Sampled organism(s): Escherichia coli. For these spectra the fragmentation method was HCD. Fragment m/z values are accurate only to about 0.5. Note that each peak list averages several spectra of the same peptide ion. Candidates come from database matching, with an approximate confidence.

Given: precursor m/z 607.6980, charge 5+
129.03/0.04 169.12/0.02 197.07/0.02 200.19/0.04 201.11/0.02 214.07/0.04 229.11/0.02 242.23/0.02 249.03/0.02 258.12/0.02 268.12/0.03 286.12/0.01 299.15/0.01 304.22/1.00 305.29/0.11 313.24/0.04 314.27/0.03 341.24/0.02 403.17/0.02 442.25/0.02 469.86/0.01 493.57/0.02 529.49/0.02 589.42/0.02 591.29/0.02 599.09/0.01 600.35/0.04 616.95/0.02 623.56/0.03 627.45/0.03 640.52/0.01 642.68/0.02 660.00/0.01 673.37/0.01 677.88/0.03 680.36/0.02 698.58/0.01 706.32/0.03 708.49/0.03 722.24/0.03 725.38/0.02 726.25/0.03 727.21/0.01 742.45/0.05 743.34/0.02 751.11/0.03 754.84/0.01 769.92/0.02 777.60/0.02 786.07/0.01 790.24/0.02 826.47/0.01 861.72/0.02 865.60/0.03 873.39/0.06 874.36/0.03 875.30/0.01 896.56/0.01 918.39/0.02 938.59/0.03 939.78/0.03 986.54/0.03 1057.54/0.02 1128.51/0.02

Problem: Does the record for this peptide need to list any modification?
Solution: No, none to report.

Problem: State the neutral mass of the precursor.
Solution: Neutral mass = 5 × (m/z − 1.00728) = 3033.454 Da.

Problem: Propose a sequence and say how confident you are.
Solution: VNNLSEQYKEMKEELAAALMDSHQQK (prob. 0.99)

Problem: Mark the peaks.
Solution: 197.07 [b2-NH3], 214.07 [b2], 529.49 [y9(2+)], 600.35 [y11(2+)], 627.45 [y5], 742.45 [y6], 743.34 [y6 13C], 873.39 [y7], 874.36 [y7 13C], 986.54 [y8], 1057.54 [y9]

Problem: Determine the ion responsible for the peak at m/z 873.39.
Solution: The signal at m/z 873.39 is annotated y7: the last 7 residues (MDSHQQK), charge 1+.

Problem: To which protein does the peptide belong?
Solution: Probable protease SohB (sohB, P0AG14), residues 44 to 69.

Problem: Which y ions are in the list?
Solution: y5, y6, y7, y8, y9 and y11.